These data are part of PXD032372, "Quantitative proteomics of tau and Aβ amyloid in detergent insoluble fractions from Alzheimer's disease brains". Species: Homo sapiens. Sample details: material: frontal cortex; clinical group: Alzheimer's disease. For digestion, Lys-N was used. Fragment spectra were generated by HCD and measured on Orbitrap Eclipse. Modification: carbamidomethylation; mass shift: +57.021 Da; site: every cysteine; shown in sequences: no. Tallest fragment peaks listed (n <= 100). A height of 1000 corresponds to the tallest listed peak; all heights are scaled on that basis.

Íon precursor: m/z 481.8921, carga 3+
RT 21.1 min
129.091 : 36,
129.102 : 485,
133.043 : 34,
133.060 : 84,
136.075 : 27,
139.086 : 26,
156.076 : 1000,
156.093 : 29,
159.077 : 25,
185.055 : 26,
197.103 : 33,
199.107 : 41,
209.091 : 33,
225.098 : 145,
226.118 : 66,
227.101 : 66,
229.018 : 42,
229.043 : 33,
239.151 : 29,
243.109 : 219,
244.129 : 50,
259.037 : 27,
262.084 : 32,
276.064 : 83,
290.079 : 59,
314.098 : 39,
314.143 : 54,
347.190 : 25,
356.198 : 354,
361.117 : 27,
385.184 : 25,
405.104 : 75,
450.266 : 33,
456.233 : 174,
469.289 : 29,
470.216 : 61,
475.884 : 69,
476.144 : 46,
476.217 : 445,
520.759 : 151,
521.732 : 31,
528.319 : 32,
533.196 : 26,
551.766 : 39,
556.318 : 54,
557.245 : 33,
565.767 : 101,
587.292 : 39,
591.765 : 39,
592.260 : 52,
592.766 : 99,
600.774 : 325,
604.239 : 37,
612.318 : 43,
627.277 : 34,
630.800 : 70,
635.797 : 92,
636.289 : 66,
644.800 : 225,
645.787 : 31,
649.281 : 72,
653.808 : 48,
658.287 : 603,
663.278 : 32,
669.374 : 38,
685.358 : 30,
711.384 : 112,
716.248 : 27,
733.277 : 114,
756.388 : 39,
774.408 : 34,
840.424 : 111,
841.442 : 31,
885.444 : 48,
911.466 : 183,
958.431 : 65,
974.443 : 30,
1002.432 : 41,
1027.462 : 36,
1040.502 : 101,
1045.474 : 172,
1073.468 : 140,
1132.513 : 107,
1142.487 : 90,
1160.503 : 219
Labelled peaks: [(156.08, "y1 +H"), (243.11, "y2 +S"), (314.14, "y3 +A"), (385.18, "y4 +A"), (612.32, "y6 +RA"), (711.38, "y7 +V"), (356.20, "y7++"), (840.42, "y8 +E"), (911.47, "y9 +A"), (456.23, "y9++"), (1040.50, "y10 +E"), (520.76, "y10++"), (600.77, "y11++ +C"), (658.29, "y12++ +D"), (244.13, "b2 +KD"), (533.20, "b4 +CE"), (604.24, "b5 +A"), (733.28, "b6 +E"), (565.77, "b10++"), (644.80, "b12++ +AS"), (225.10, "y2-H2O"), (347.19, "y7-H2O++"), (591.77, "y11-H2O++"), (592.26, "y11-NH3++"), (649.28, "y12-H2O++"), (226.12, "b2-H2O"), (227.10, "b2-NH3"), (716.25, "b6-NH3"), (521.73, "b9-NH3++"), (557.25, "b10-NH3++"), (592.77, "b11-NH3++"), (635.80, "b12-H2O++"), (636.29, "b12-NH3++"), (475.88, "parent-H2O+++"), (476.22, "parent-NH3+++"), (159.08, "internal AS"), (262.08, "internal CE-CO"), (276.06, "internal DC"), (290.08, "internal CE"), (361.12, "internal CEA"), (405.10, "internal DCE"), (476.14, "internal DCEA"), (133.04, "C(cam) immonium")]
Sequence: KDCEAEVRAAASH
Confidence in the match: secure, 99%
PTMs: only the fixed ones
Calculated mass: 1442.6572 Da
Mass error: -1.9 ppm
Cleavages seen: 11 of 12
Species: Homo sapiens
Order not fixed by the main ion series: R8-A9